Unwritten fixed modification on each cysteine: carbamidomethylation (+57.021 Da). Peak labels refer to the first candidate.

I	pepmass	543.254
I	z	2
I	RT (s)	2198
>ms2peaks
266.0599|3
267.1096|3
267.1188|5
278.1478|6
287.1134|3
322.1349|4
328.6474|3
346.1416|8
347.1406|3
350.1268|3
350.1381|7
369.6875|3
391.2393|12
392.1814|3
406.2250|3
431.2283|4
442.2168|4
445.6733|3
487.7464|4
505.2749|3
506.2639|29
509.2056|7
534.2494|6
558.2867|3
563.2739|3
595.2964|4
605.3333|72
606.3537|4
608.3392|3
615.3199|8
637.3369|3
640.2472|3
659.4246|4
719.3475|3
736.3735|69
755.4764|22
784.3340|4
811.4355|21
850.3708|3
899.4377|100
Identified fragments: internal MVD (346.14), b3+ (350.14), y3+ (391.24), y4+ (506.26), internal YMVD (509.21), prec-H2O++ (534.25), y5+ (605.33), y6-NH3+ (719.35), y6+ (736.37), y7+ (899.44)
Ranking:
1. GEYMVDLMK (near certain)
Modifications: none | Calculated mass: 1084.4933 Da | Bond coverage: 5 of 8 | Source protein: Carboxypeptidase S1 (CCNA_03531, A0A0H3CDB9) | Protein positions: 294-302 | Taxon: Caulobacter vibrioides

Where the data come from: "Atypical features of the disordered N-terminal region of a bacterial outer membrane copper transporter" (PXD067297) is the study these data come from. Derived from Caulobacter vibrioides NA1000. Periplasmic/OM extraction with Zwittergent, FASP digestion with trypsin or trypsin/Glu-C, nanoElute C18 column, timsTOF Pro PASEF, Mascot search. Recorded for this sample: strain: NA1000; medium: PYE. The peptides come from proteins digested with trypsin. Run on timsTOF Pro.